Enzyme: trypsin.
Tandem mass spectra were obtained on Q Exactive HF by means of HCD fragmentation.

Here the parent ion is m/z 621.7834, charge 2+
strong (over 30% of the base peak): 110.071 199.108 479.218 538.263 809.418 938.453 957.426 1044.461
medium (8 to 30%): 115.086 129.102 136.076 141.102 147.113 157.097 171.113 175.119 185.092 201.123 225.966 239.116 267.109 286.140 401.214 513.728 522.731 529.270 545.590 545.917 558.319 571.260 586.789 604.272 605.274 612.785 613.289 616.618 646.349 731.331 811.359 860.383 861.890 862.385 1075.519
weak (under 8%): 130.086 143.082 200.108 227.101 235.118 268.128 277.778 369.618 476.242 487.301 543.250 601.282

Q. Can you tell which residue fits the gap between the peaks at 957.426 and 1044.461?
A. The spacing of 87.035 matches serine (S), whose residue mass is 87.032.

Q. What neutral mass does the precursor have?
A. Taking the proton mass 1.00728 off the m/z and then multiplying by 2 gives 1241.552 Da.

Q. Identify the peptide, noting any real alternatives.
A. TPSPESDGAPER [0.99]

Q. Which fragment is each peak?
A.
| m/z | ion |
|---|---|
| 957.426 | y9 |
| 479.218 | y9^2 |
| 199.108 | b2 |
| 1044.461 | y10 |
| 175.119 | y1 |
| 731.331 | y7 |
| 171.113 | a2 |
| 529.270 | y5 |
| 522.731 | y10^2 |
| 185.092 | internal PS |
| 571.260 | y11^2 |
| 286.140 | b3 |
| 401.214 | y3 |
| 513.728 | y10-18^2 |
| 157.097 | internal PS-28 |
| 227.101 | internal PE |
| 268.128 | b3-18 |
Likely co-fragmented peptide: APHEYAVETAR/2 at m/z 622.31, with y6 646.349, y7 809.418, y8 938.453, y9 1075.519